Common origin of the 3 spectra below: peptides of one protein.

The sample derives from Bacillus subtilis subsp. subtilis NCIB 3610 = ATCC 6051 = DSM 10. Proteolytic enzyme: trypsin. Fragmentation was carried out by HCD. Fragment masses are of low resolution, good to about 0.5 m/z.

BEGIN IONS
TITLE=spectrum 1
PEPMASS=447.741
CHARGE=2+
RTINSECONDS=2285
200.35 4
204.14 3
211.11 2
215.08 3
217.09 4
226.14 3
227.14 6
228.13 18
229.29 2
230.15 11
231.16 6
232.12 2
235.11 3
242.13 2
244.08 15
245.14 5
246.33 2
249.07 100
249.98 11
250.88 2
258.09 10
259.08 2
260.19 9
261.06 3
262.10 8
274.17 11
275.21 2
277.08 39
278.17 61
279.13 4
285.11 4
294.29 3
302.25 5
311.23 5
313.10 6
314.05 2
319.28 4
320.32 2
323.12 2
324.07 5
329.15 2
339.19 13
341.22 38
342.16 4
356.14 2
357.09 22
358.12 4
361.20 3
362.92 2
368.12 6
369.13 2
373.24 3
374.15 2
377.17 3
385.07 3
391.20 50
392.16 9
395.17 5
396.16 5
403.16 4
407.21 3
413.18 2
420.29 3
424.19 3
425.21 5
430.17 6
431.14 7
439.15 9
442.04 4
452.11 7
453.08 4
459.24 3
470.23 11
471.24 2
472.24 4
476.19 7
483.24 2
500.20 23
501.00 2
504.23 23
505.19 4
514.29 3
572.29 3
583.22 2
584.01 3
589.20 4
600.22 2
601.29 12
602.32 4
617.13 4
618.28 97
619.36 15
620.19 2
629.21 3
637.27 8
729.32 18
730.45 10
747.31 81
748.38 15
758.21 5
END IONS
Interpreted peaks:
- y2, 278.17
- y3, 391.20
- y5, 618.28
- y6, 747.31
- b2, 277.08
- b6, 748.38
- y2-18, 260.19
- y5-17, 601.29
- y6-18, 729.32
- a2, 249.07
- b4 or y4, 504.23
- y3 M+1, 392.16
- y5-17 M+1, 602.32
- y5 M+1, 619.36
- y6-18 M+1, 730.45
Potential peptides:
#1 FENLLMK (confidence 0.99)

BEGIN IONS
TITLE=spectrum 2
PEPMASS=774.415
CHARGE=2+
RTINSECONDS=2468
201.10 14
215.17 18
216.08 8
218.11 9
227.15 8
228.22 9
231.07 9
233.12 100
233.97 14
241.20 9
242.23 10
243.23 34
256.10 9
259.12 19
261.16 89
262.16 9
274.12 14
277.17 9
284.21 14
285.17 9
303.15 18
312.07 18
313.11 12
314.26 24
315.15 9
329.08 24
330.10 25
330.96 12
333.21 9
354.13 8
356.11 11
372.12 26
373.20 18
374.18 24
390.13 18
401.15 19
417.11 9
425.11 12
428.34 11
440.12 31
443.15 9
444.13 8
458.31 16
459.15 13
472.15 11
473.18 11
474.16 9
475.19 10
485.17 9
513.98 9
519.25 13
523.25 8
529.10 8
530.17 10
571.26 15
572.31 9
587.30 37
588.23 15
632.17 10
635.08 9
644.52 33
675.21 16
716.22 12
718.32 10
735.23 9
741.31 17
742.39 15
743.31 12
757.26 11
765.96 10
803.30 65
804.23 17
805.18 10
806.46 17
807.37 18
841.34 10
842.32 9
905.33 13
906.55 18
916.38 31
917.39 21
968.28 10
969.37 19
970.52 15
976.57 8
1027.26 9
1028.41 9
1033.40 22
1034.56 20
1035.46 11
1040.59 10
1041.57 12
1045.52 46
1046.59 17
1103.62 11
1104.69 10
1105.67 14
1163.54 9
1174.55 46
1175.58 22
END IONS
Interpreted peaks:
- y2, 303.15
- y3, 440.12
- y4, 587.30
- y5, 716.22
- y6, 803.30
- y7, 916.38
- y8, 1045.52
- y8^2+, 523.25
- y9, 1174.55
- y10^2+, 644.52
- b2, 261.16
- b3, 374.18
- b5, 632.17
- y8-17, 1028.41
- b2-18, 243.23
- b3-18, 356.11
- b4-18, 485.17
- a2, 233.12
- a4, 475.19
- y4 M+1, 588.23
- y6 M+1, 804.23
- y7 M+1, 917.39
- y8 M+1, 1046.59
- y9 M+1, 1175.58
Potential peptides:
#1 LFLEEISEFHRK (confidence 0.99)

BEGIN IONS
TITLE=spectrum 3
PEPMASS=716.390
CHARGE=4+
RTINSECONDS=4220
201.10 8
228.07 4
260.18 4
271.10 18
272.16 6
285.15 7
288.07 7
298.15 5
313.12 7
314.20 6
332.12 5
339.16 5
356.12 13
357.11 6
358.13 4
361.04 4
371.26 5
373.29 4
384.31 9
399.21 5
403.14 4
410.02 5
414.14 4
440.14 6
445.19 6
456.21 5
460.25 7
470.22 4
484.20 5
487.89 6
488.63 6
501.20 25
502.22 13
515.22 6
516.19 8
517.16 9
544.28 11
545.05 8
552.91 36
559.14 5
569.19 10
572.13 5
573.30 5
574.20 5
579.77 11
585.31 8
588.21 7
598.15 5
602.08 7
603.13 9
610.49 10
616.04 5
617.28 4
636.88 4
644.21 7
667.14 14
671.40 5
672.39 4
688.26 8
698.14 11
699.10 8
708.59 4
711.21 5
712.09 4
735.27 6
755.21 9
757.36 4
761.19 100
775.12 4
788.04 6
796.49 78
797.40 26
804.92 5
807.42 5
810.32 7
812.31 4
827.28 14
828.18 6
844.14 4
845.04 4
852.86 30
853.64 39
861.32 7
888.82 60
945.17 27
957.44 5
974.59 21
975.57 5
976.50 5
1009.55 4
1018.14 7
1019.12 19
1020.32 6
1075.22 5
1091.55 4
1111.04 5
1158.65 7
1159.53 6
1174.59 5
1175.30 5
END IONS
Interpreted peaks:
- y3^2+, 201.10
- y4, 501.20
- y9^2+, 552.91
- y10^2+, 610.49
- y11^2+, 667.14
- y13^2+, 761.19
- y14^2+, 796.49
- y15^2+, 852.86
- y15^3+, 569.19
- y16^2+, 888.82
- y17^2+, 945.17
- b3, 271.10
- b4, 384.31
- b5, 515.22
- b6, 572.13
- b10, 974.59
- b12, 1158.65
- b12^2+, 579.77
- a4, 356.12
- a6 or b11^2+, 544.28
- b9 or y23^3+, 827.28
- b10 M+1, 975.57
Potential peptides:
#1 VGNIMGAALFLALASTIDQGRFDTPKR (confidence 0.99)

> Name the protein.
Polyketide biosynthesis 3-hydroxy-3-methylglutaryl-ACP synthase PksG (pksG, P40830).

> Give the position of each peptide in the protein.
FENLLMK (34-40), VGNIMGAALFLALASTIDQGRFDTPKR (294-320), LFLEEISEFHRK (404-415).

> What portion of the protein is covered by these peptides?
A total of 46 of 420 residues (11%).